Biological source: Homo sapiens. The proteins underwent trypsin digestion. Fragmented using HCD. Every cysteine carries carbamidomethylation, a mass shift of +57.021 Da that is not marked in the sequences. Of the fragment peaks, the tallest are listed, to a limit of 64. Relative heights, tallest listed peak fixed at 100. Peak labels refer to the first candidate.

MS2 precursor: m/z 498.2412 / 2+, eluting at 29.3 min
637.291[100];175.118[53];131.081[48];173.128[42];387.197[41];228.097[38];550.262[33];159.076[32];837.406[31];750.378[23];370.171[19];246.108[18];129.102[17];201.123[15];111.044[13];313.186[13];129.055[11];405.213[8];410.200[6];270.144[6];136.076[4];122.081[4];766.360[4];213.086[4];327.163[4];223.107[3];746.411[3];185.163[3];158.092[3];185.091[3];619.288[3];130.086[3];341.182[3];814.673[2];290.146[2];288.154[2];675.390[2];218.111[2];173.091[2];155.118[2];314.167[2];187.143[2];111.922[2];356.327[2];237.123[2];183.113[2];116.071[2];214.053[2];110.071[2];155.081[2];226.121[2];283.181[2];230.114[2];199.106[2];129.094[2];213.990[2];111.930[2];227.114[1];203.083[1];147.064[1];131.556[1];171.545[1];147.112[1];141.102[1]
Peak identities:
- y5, 637.291
- y1, 175.118
- a2, 131.081
- int SL-CO, 173.128
- y3, 387.197
- b3-H2O, 228.097
- y4, 550.262
- b2, 159.076
- y7, 837.406
- y6, 750.378
- y3-NH3, 370.171
- b3, 246.108
- int SL, 201.123
- y7-H2O++, 410.200
- int SLS-H2O, 270.144
- imm Y, 136.076
- int PD, 213.086
- y1-NH3, 158.092
- int PD-CO, 185.091
- b4-H2O, 341.182
- y2, 290.146
- int SLS, 288.154
- a3, 218.111
- int SL-H2O, 183.113
Top candidate: SASLSYPDR (0.99)
Modified residues: none
Mass error: -4.1 ppm
Explained intensity: 80%
Order not fixed by the main ion series: S1-A2